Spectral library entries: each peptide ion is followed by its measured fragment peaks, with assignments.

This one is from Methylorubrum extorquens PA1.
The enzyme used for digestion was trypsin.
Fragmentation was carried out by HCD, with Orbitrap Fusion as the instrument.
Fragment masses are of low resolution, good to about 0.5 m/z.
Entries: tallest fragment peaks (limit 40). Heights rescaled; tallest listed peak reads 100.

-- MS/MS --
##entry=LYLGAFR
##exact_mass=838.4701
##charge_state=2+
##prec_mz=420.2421
120.2 ... 9 (imm F)
129.1 ... 2
136.1 ... 89 (imm Y)
149.1 ... 7
156.1 ... 3
157.1 ... 3
158.0 ... 5 (y(1)-NH3)
171.2 ... 5
175.1 ... 20 (y(1))
190.1 ... 3
226.2 ... 3
236.1 ... 3
237.1 ... 3
242.2 ... 4
249.1 ... 90 (a(2))
250.1 ... 12
253.0 ... 12
262.2 ... 3
277.2 ... 20 (b(2))
278.0 ... 3
305.1 ... 10
322.3 ... 3 (y(2))
366.2 ... 6
367.0 ... 3
368.5 ... 3
376.2 ... 6 (y(3)-NH3)
393.3 ... 4 (y(3))
433.3 ... 6 (y(4)-NH3)
450.2 ... 58 (y(4))
451.1 ... 11 (y(4) 13C)
484.0 ... 3
546.3 ... 5 (y(5)-NH3)
563.3 ... 100 (y(5))
564.4 ... 25 (y(5) 13C)
571.4 ... 5
581.2 ... 3
647.7 ... 4
655.4 ... 3
726.5 ... 18 (y(6))
727.5 ... 8 (y(6) 13C)
Estimated confidence: high

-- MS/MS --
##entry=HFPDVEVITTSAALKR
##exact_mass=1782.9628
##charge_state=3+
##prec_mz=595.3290
120.3 ... 67
129.2 ... 41
130.2 ... 40
173.0 ... 36
185.1 ... 34
219.3 ... 34
262.2 ... 33
285.0 ... 62 (b(2))
323.9 ... 49
355.0 ... 62
355.9 ... 32
357.1 ... 65
387.7 ... 44
424.2 ... 41 (y(8)^2)
500.9 ... 50 (y(14)^3)
547.2 ... 44
550.9 ... 39
558.3 ... 48 (y(5))
564.1 ... 40
575.6 ... 62
578.2 ... 38 (b(5)-H2O)
582.5 ... 36
584.4 ... 44
586.2 ... 52
615.5 ... 38
645.4 ... 59 (y(6))
690.4 ... 38
725.4 ... 85 (b(6))
726.8 ... 52
729.2 ... 39
732.1 ... 36
741.4 ... 35 (b(14)^2)
746.4 ... 56 (y(7))
751.1 ... 38
797.6 ... 35
802.8 ... 55
824.4 ... 100 (b(7))
847.6 ... 84 (y(8))
960.5 ... 38 (y(9))
1058.6 ... 40
Estimated confidence: high